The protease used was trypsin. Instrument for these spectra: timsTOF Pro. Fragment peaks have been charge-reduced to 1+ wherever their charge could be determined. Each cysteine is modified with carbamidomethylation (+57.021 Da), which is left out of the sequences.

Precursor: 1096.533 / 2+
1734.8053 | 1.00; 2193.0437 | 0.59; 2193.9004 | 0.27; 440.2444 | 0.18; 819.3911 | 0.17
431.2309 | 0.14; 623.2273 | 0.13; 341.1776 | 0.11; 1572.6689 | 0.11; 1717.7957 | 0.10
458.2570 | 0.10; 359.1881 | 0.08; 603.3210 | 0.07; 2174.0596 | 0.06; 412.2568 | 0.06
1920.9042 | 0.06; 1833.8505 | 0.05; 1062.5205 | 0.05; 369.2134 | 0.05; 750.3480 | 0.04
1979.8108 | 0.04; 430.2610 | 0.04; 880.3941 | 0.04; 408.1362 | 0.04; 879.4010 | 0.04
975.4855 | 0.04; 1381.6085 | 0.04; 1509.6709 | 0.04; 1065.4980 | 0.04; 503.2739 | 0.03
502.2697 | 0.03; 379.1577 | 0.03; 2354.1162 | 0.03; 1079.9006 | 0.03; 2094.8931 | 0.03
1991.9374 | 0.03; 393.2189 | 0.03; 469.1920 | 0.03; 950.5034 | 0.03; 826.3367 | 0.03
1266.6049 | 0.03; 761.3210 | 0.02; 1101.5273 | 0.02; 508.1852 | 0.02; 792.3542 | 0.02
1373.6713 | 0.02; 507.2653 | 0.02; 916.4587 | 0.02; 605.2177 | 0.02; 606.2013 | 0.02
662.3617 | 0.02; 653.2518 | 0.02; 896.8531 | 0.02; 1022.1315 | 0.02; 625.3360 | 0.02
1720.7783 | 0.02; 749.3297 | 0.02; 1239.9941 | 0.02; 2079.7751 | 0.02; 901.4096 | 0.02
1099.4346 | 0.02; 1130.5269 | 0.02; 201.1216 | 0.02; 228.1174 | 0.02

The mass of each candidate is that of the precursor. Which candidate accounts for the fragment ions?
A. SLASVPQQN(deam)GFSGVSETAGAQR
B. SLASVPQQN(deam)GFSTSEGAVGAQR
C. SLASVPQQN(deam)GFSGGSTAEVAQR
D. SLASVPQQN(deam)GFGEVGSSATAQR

The answer is A. b and y ion matches: 18 for A, 15 for B, 14 for C and 14 for D.

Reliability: very strong
Fragment assignments: 201.1216 is b2 | 341.1776 is b4-H2O | 359.1881 is b4 | 430.2610 is a5 | 431.2309 is y4 | 440.2444 is b5-H2O | 458.2570 is b5 | 502.2697 is y5 | 603.3210 is y6 | 819.3911 is y8 | 975.4855 is y10 | 1062.5205 is y11 | 1130.5269 is b11 | 1266.6049 is y13 | 1373.6713 is b14 | 1381.6085 is y14 | 1509.6709 is y15 | 1717.7957 is y17-NH3 | 1734.8053 is y17 | 1833.8505 is y18 | 1920.9042 is y19 | 1991.9374 is y20